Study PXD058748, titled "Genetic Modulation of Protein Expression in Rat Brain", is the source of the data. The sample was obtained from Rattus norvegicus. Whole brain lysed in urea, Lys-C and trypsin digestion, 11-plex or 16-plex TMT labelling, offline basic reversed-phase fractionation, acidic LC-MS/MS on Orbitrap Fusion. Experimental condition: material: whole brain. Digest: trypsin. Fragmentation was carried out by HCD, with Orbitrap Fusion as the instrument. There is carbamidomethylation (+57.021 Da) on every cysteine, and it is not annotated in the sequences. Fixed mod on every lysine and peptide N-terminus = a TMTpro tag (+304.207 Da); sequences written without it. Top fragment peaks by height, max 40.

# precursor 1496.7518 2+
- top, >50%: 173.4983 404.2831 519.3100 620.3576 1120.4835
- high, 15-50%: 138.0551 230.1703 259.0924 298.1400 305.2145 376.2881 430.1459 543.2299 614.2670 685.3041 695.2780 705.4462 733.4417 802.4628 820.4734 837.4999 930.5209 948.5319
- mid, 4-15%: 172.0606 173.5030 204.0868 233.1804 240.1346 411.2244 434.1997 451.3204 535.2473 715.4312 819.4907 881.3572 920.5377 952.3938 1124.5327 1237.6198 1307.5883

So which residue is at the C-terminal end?
D (aspartate).

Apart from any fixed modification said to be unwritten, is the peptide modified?
Modifications to report: none.

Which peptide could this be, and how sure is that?
VDTLSQPEALSQISVPAAWCTSGRD (confidence 99%)

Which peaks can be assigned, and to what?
[(240.1346, "internal-PAA"), (298.1400, "internal-PEA"), (305.2145, "cleaved tag"), (376.2881, "a1"), (404.2831, "b1"), (411.2244, "internal-PEAL"), (434.1997, "y4"), (519.3100, "b2"), (535.2473, "y5"), (620.3576, "b3"), (695.2780, "y6"), (705.4462, "a4"), (715.4312, "b4-H2O"), (733.4417, "b4"), (802.4628, "b5-H2O"), (820.4734, "b5"), (881.3572, "y7"), (920.5377, "a6"), (930.5209, "b6-H2O"), (948.5319, "b6"), (952.3938, "y8"), (1120.4835, "y10")]

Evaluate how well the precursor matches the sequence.
The error is -1.4 ppm, given a calculated m/z of 1496.7539.

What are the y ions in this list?
y4, y5, y6, y7, y8 and y10.